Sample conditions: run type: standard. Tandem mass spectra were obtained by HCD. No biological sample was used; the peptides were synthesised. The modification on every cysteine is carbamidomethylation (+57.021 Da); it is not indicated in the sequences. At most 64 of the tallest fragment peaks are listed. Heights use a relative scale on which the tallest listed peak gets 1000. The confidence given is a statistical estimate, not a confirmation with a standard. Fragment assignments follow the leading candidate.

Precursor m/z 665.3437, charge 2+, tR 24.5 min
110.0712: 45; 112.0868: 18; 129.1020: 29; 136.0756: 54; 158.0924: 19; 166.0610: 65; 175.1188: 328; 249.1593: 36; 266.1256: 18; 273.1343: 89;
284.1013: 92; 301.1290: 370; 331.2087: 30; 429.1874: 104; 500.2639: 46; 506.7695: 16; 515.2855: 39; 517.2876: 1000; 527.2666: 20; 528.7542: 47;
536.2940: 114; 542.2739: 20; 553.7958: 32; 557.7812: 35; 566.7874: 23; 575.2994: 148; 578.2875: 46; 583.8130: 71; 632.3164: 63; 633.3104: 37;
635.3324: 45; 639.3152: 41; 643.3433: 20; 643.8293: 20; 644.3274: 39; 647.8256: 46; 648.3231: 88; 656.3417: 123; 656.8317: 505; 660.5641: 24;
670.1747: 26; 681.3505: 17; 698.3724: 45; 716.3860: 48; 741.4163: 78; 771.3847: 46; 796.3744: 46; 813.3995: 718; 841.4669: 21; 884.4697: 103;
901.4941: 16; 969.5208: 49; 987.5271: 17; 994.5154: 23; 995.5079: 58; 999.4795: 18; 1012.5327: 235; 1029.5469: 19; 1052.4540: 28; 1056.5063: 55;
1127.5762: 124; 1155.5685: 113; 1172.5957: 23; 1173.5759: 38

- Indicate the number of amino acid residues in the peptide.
  Length: 10 residues.

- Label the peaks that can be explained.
  175.1188 -> y1; 331.2087 -> y3; 517.2876 -> y4; 632.3164 -> y5; 901.4941 -> y7; 515.2855 -> y8++; 583.8130 -> y9++; 301.1290 -> b2; 429.1874 -> b3; 542.2739 -> b4; 698.3724 -> b5; 813.3995 -> b6; 999.4795 -> b7; 1056.5063 -> b8; 528.7542 -> b8++; 1155.5685 -> b9; 578.2875 -> b9++; 158.0924 -> y1-NH3; 500.2639 -> y4-NH3; 771.3847 -> y6-NH3; 884.4697 -> y7-NH3; 1012.5327 -> y8-NH3; 506.7695 -> y8-NH3++; 575.2994 -> y9-NH3++; 681.3505 -> b5-NH3; 796.3744 -> b6-NH3; 273.1343 -> a2; 1127.5762 -> a9; 656.3417 -> precursor-H2O++; 656.8317 -> precursor-NH3++; 266.1256 -> int HQ; 110.0712 -> imm H; 112.0868 -> imm R-NH3; 136.0756 -> imm Y

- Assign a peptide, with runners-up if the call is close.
  YHQLRDWGVR
Posterior probability: 99%
Other candidates: none in contention

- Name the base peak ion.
  Peak m/z 517.2876 -> y4: the last 4 residues (WGVR), charge 1+.

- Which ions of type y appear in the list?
  y1, y3, y4, y5, y7, y8 and y9.